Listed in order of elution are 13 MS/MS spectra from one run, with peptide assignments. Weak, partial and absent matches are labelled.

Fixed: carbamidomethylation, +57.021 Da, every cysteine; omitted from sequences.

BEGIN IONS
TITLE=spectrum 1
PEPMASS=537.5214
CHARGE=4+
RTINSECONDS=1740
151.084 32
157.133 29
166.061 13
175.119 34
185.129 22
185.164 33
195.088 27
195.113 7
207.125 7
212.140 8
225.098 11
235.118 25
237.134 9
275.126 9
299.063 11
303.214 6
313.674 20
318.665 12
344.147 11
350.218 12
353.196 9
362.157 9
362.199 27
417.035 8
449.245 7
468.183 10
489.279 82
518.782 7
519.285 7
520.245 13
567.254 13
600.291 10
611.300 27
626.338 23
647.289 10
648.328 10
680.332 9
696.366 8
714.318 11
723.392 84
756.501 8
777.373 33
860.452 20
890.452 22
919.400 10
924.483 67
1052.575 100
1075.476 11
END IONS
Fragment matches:
* 175.119 = y1+
* 185.164 = a2+
* 313.674 = y6++
* 344.147 = int(HSH-H2O)
* 350.218 = b3+
* 353.196 = y7-H2O++
* 362.157 = int(HSH)
* 362.199 = y7++
* 489.279 = y5+
* 611.300 = y11++
* 626.338 = y6+
* 680.332 = b7+
* 723.392 = y7+
* 860.452 = y8+
Matches:
  LVHGGSEVFHSHHPHGGSIR (possible)
  IVHGGSEVFHSHHPHGGSIR (unlikely)
Measured neutral mass: 2146.056 Da

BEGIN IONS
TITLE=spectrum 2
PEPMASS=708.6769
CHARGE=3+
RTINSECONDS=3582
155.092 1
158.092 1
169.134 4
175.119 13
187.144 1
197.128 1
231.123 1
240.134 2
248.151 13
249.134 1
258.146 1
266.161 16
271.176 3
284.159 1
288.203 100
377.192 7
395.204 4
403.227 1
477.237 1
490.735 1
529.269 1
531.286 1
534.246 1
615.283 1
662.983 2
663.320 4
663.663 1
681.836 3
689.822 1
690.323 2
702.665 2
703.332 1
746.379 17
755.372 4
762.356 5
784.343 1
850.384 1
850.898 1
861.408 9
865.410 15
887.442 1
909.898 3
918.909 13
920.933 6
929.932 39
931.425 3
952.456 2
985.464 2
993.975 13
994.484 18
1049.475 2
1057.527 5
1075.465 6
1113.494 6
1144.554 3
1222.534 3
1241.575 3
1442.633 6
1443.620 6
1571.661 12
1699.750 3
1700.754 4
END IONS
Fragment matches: none made
Matches: no confident match
Measured neutral mass: 2123.009 Da

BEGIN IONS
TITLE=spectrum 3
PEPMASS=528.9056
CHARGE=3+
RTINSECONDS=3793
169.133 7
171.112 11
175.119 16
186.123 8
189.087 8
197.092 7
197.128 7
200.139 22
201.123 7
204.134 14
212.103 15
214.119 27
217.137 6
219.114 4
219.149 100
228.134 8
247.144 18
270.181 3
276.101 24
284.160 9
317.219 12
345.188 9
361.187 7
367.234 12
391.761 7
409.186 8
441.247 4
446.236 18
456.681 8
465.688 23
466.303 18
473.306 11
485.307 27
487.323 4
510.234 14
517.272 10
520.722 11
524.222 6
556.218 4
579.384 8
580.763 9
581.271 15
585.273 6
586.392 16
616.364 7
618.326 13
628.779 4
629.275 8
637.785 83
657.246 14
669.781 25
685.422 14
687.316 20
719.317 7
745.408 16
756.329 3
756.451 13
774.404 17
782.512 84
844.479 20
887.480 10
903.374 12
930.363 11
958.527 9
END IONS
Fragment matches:
* 175.119 = y1+
* 219.149 = a2+
* 247.144 = b2+
* 345.188 = y3-CH4SO+
* 361.187 = b3+
* 409.186 = y3+
* 446.236 = y4-CH4SO+
* 465.688 = y8-H2O++
* 510.234 = y4+
* 517.272 = y5-CH4SO+
* 524.222 = y9-CH4SO++
* 556.218 = y9++
* 581.271 = y5+
* 637.785 = y11-CH4SO++
* 669.781 = y11++
* 687.316 = y12-CH4SO++
* 719.317 = y12++
* 930.363 = y8-H2O+
Matches:
  FVNIYEDTATSM[Oxidation]R plus a sodium ion in place of a proton (+21.982 Da), site not determined (probable)
Measured neutral mass: 1583.695 Da

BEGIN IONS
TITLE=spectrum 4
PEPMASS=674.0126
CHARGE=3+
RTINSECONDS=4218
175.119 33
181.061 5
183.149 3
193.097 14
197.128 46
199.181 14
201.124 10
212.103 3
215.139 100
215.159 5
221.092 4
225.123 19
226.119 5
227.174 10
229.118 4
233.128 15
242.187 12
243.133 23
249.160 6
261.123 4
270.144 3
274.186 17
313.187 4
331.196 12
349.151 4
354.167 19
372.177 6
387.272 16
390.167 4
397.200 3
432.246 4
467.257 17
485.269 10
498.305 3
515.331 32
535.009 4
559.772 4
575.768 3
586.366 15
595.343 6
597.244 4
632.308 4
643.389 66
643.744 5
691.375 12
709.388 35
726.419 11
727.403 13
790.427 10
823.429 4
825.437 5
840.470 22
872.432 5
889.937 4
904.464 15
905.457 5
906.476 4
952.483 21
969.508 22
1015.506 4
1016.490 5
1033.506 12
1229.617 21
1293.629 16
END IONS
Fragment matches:
* 175.119 = y1+
* 201.124 = int(VE-CO)
* 212.103 = int(NP)
* 215.139 = a2+
* 225.123 = b2-H2O+
* 229.118 = int(VE)
* 233.128 = int(PY-CO)
* 242.187 = int(LK)
* 243.133 = b2+
* 261.123 = int(PY)
* 274.186 = y2+
* 313.187 = int(AQL)
* 354.167 = b3-H2O+
* 372.177 = b3+
* 387.272 = y3+
* 390.167 = int(PYE)
* 467.257 = b4-H2O+
* 485.269 = b4+
* 498.305 = y4-NH3+
* 515.331 = y4+
* 586.366 = y5+
* 595.343 = b5-H2O+
* 643.389 = y6+
* 709.388 = b6-H2O+
* 727.403 = b6+
* 790.427 = y7+
* 840.470 = y8-CH4SO+
* 904.464 = y8+
* 969.508 = b8-H2O+
* 1015.506 = y9-H2O+
* 1016.490 = y9-NH3+
* 1033.506 = y9+
* 1293.629 = y11+
Matches:
  E[Methyl]VELKNPYENM[Oxidation]GAQLVR (likely)
  EVE[Methyl]LKNPYENM[Oxidation]GAQLVR (unlikely)
Measured neutral mass: 2019.016 Da

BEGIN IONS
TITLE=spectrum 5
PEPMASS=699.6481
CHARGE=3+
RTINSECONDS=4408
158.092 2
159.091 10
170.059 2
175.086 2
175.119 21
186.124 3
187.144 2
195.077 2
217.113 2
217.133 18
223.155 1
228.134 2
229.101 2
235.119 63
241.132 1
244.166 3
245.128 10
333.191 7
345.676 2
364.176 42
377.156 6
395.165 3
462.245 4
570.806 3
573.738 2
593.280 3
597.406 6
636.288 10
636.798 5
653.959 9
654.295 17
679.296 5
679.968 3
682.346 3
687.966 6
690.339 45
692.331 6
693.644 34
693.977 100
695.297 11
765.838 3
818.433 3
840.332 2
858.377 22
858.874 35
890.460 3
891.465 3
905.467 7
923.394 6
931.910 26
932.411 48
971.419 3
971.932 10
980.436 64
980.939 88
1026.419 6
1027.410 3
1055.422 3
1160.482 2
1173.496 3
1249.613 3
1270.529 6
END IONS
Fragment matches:
* 158.092 = y1-NH3+
* 159.091 = imm. W
* 175.119 = y1+
* 217.133 = int(PF-CO)
* 229.101 = int(PM)
* 235.119 = b2+
* 245.128 = int(PF)
* 345.676 = y5++
* 364.176 = b3-H2O+
* 462.245 = y3+
* 593.280 = y4+
* 636.288 = y10++
* 653.959 = y15+++
* 654.295 = y15+++ isotope
* 679.296 = b5-H2O+
* 690.339 = y5+
* 693.644 = precursor-H2O+++
* 693.977 = precursor-NH3+++
* 695.297 = b11-H2O++
* 818.433 = y6+
* 858.377 = y13++
* 858.874 = y13++ isotope
* 905.467 = y7+
* 923.394 = y14-NH3++
* 931.910 = y14++
* 932.411 = y14++ isotope
* 971.932 = y15-NH3++
* 980.436 = y15++
* 980.939 = y15++ isotope
Matches:
  HPFWEETNESKPMWTR and a sodium ion in place of a proton (+21.982 Da), position not fixed by the fragments (probable)
Measured neutral mass: 2095.922 Da

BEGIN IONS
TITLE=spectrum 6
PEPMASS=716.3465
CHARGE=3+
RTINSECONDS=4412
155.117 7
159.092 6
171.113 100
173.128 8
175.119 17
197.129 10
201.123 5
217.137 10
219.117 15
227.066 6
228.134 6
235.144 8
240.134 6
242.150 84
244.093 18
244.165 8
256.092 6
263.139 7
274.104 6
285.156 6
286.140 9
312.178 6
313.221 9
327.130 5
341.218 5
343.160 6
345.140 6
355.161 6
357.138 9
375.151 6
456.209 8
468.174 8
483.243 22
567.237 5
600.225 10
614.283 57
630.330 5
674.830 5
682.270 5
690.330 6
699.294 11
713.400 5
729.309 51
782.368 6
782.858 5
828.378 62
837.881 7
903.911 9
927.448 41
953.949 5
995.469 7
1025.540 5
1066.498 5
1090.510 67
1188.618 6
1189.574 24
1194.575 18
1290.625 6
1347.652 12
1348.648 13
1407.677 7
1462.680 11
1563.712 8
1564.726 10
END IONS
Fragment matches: none made
Matches: unknown
Measured neutral mass: 2146.018 Da

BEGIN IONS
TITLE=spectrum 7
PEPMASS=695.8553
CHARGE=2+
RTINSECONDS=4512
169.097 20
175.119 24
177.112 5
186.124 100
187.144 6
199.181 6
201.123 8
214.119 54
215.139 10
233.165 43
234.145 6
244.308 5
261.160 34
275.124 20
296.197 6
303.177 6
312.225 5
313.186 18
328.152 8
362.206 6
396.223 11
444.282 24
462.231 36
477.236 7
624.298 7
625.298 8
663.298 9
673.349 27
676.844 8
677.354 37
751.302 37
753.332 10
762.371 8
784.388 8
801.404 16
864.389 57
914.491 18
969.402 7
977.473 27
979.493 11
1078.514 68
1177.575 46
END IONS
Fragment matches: none made
Matches: no peptide assigned
Measured neutral mass: 1389.696 Da

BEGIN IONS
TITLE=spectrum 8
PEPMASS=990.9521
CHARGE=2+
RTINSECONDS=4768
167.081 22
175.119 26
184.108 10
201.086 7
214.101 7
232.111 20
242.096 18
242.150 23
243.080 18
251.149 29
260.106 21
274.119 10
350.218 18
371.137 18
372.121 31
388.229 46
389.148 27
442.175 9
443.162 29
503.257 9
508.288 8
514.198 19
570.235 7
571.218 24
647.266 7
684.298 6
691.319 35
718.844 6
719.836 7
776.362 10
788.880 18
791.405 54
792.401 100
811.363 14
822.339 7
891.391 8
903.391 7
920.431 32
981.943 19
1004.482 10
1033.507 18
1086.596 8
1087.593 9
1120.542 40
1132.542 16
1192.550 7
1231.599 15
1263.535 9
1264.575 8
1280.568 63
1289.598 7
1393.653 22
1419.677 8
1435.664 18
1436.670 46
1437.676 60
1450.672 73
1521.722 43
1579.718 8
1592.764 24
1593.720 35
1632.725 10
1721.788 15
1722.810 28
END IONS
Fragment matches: none made
Matches: no peptide assigned
Measured neutral mass: 1979.890 Da

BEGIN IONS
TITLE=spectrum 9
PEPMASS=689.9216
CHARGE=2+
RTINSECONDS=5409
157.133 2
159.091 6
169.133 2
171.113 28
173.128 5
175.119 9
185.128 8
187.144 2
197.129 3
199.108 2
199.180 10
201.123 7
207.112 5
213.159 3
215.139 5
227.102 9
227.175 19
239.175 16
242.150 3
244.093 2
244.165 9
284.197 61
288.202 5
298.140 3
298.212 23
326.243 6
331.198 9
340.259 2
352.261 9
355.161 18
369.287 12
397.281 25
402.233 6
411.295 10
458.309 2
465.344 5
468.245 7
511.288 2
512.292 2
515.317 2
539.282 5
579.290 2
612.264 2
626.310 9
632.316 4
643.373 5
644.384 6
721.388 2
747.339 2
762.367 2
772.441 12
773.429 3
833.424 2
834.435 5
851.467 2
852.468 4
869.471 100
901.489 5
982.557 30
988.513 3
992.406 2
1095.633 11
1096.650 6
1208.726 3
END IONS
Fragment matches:
* 171.113 = b2+
* 175.119 = y1+
* 199.180 = int(LL-CO)
* 213.159 = int(VL)
* 227.175 = int(LL)
* 284.197 = b3+
* 326.243 = int(VLL)
* 340.259 = int(LLI)
* 369.287 = a4+
* 397.281 = b4+
* 869.471 = y7+
* 982.557 = y8+
* 1095.633 = y9+
* 1208.726 = y10+
Matches:
  AVLLIGVFMLFR (likely)
Measured neutral mass: 1377.829 Da

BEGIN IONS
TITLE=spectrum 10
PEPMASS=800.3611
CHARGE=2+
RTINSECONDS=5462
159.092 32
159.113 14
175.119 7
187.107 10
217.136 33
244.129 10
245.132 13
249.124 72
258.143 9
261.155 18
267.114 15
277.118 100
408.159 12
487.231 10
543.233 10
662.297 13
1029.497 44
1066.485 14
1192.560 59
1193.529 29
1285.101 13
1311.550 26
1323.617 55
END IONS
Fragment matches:
* 244.129 = y2-NH3+
* 249.124 = a2+
* 261.155 = y2+
* 277.118 = b2+
* 408.159 = b3+
* 662.297 = y11++
* 1029.497 = y9+
* 1192.560 = y10+
* 1323.617 = y11+
Matches:
  FEMYNDTVLGFNK + a sodium ion in place of a proton (+21.982 Da) (site open) (possible)
Measured neutral mass: 1598.708 Da

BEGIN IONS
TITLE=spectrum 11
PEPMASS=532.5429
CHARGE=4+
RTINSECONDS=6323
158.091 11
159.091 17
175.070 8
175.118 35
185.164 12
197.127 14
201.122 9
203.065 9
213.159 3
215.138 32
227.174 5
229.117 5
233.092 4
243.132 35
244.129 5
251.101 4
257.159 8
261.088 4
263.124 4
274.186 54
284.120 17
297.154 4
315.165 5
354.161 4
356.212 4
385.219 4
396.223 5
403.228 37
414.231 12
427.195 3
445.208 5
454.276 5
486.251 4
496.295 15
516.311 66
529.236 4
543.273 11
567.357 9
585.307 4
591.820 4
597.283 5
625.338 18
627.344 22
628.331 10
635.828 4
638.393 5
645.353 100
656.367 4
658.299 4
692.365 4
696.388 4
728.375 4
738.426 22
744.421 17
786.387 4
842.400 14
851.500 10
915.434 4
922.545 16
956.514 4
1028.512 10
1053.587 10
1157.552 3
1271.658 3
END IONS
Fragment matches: none made
Matches: no reliable match
Measured neutral mass: 2126.142 Da

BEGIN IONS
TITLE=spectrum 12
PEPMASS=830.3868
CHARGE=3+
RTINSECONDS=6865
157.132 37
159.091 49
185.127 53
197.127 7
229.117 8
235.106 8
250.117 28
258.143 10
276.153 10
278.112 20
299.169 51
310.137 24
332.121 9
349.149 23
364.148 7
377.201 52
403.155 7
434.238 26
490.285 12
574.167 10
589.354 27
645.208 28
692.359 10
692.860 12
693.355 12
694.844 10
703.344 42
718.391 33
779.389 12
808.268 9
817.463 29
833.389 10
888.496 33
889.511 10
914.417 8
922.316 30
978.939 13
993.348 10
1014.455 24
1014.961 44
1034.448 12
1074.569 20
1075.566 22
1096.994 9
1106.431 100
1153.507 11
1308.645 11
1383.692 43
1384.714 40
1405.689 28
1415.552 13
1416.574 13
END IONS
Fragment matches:
* 157.132 = a2+
* 159.091 = imm. W
* 185.127 = b2+
* 229.117 = int(VE)
* 235.106 = int(YA)
* 250.117 = int(NY-CO)
* 258.143 = y2-H2O+
* 276.153 = y2+
* 278.112 = int(NY)
* 299.169 = b3+
* 310.137 = int(DPP)
* 332.121 = int(PPD[Cation:Na])
* 349.149 = int(ANY)
* 364.148 = int(YAE)
* 377.201 = y3+
* 490.285 = y4+
* 589.354 = y5+
* 703.344 = y12++
* 718.391 = y6+
* 817.463 = y7+
* 888.496 = y8+
* 914.417 = y16++
* 978.939 = y17++
* 1014.455 = y18++
* 1014.961 = y18++ isotope
* 1074.569 = y9+
* 1075.566 = y9+ isotope
* 1308.645 = y11+
* 1405.689 = y12+
* 1415.552 = b13+
Matches:
  LANYAEYSGDPPDWAVEVLTEK + a sodium ion in place of a proton (+21.982 Da) (site open) (probable)
Measured neutral mass: 2488.139 Da

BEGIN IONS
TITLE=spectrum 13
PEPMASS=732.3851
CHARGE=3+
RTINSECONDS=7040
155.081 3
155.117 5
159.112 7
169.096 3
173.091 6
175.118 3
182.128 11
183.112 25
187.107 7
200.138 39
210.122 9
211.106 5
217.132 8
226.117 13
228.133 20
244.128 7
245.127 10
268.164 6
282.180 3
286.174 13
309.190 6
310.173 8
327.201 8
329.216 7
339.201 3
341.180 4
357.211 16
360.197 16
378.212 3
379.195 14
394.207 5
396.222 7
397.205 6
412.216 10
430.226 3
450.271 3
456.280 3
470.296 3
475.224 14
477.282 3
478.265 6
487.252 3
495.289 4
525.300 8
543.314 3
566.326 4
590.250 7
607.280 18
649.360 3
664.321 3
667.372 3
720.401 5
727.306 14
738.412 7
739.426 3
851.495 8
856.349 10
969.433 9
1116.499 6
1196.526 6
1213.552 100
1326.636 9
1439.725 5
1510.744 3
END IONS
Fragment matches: none made
Matches: unknown
Measured neutral mass: 2194.133 Da

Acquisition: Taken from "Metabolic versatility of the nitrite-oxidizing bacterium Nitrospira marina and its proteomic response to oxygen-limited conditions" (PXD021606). The sample was obtained from Nitrospira marina Nb-295. Nitrospira marina Nb-295 genome was analysed and its physiology tested; the proteome was compared between cultures grown at atmospheric O2 (~200 µM) and O2-limiting conditions (~5.6 µM). Cells were harvested in exponential growth from replicate cultures of each treatment and analysed by shotgun proteomics with spectral counting. Sample details: strain: Nb-295; material: cells. Protein digestion was performed with trypsin. The experiment used Q Exactive as its mass spectrometer.